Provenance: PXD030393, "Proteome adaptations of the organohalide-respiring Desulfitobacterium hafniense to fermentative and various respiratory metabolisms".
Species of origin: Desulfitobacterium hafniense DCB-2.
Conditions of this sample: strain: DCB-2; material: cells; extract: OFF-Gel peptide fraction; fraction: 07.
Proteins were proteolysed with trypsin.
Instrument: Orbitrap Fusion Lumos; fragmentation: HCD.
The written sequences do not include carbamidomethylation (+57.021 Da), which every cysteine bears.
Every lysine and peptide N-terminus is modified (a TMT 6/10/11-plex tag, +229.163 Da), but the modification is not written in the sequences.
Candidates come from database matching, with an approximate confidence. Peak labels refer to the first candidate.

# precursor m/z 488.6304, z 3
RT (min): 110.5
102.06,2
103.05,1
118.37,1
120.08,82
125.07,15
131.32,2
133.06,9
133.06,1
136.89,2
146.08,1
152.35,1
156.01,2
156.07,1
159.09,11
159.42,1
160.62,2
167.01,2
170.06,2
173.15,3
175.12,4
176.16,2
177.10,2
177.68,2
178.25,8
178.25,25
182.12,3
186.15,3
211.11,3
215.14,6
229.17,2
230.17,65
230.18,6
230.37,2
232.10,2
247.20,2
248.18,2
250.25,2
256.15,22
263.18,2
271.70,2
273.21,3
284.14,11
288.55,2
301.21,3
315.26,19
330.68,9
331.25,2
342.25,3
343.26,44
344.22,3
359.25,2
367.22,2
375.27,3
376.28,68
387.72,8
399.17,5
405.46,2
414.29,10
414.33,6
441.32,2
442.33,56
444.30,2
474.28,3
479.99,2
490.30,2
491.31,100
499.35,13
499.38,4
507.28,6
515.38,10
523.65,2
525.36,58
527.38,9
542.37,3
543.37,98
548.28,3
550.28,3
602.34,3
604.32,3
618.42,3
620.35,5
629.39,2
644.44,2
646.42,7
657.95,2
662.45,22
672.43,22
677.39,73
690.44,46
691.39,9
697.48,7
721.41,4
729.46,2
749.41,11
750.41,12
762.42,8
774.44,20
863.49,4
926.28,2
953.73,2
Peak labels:
376.28 → y1 +K
491.31 → y2 +D
677.39 → y3 +W
774.44 → y4 +P
387.72 → y4 2+
343.26 → b1 +I
442.33 → b2 +V
543.37 → b3 +T
690.44 → b4 +F
359.25 → y1-NH3
474.28 → y2-NH3
330.68 → y3-NH3 2+
525.36 → b3-H2O
672.43 → b4-H2O
315.26 → a1
414.33 → a2
515.38 → a3
662.45 → a4
256.15 → internal PW-CO
284.14 → internal PW
399.17 → internal PWD
120.08 → imm. F
159.09 → imm. W
230.17 → tag ion
Match: IVTFPWDK (99%)
Bond coverage: 7 of 7
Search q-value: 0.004
Protein match: nitrite reductase (cytochrome; ammonia-forming) (Dhaf_4234, B8FUH1)
Residues: 207-214
Observed mass: 1462.869 Da